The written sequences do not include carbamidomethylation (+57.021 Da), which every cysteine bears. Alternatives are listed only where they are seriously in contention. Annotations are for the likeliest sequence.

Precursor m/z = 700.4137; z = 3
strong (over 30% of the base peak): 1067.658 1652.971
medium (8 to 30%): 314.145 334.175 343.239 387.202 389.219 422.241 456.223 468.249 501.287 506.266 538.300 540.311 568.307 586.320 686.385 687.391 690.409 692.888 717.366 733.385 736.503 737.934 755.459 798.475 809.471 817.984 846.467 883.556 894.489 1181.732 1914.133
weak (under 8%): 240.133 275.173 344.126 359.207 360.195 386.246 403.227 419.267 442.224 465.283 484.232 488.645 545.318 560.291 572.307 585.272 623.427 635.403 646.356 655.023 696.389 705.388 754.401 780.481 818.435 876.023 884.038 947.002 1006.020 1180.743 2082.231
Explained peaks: 623.427: y5; 736.503: y6; 1067.658: y9; 1180.743: y10; 798.475: y14²⁺; 1652.971: y15; 334.175: b3; 817.984: y15-H2O²⁺; 686.385: b7-H2O
Hits:
- SVFLGSIQSLPSFILHIIK [probable]
PTMs: none
Theoretical neutral mass: 2098.2190 Da
Matched intensity: 33%
Protein match: FIGNL1-interacting regulator of recombination and mitosis (Firrm, Q3TQQ9)
Location: 137-155
Species: Mus musculus
Observed mass: 2098.219 Da

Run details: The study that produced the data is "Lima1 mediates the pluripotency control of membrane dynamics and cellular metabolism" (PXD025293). The sample is from Mus musculus. The study examines the role of Lima1 in mouse embryos and pluripotent stem cells, including its control by the naive pluripotency circuit and its function in membrane blebbing and mitochondrial energetics. This proteomics dataset identifies potential Lima1 interactors by proximity-dependent biotinylation followed by enrichment of biotinylated peptides. Digestion was done with trypsin. Run on timsTOF Pro. These are deconvoluted peaks, so an ion of higher charge, the precursor included, can appear at its 1+ m/z.